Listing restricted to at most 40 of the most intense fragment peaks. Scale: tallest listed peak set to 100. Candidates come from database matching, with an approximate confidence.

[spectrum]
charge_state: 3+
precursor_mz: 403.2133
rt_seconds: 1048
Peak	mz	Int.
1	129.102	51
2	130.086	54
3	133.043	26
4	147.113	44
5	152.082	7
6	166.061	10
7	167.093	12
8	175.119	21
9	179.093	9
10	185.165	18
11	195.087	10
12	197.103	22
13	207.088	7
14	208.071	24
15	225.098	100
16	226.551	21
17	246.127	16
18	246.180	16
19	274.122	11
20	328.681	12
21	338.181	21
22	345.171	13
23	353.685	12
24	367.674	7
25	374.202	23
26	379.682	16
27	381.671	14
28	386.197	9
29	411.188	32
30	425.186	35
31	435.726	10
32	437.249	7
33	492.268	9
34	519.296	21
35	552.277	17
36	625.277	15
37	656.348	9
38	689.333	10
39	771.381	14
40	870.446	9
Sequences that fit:
1. SHIVDHC[+57.0215]IVK (prob. 99%)
Modifications: carbamidomethylation on C7; Elemental formula: C52H86N16O15S; Theoretical neutral mass: 1206.6179 Da; Mass error: +0.1 ppm; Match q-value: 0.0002; Species: Fervidobacterium changbaicum; Precursor neutral mass: 1206.618 Da
Interpreted peaks:
  129.102 y1-H2O
  130.086 y1-NH3
  133.043 Imm-C(cam)
  147.113 y1
  197.103 a2
  207.088 b2-H2O
  225.098 b2
  246.127 C[+57.0215]I-CO internal
  246.180 y2
  274.122 C[+57.0215]I internal
  328.681 y5^2+
  338.181 b3
  345.171 b6^2+
  374.202 y9^3+
  386.197 y6^2+
  425.186 b7^2+
  435.726 y7^2+
  437.249 b4
  492.268 y8^2+
  519.296 y4
  552.277 b5
  656.348 y5
  689.333 b6
  771.381 y6
  870.446 y7

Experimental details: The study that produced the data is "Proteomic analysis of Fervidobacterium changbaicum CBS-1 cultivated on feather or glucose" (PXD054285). Sampled organism(s): Fervidobacterium changbaicum. The protein sample was treated with trypsin for digestion. Measurements were performed with Orbitrap Exploris 480 as the instrument.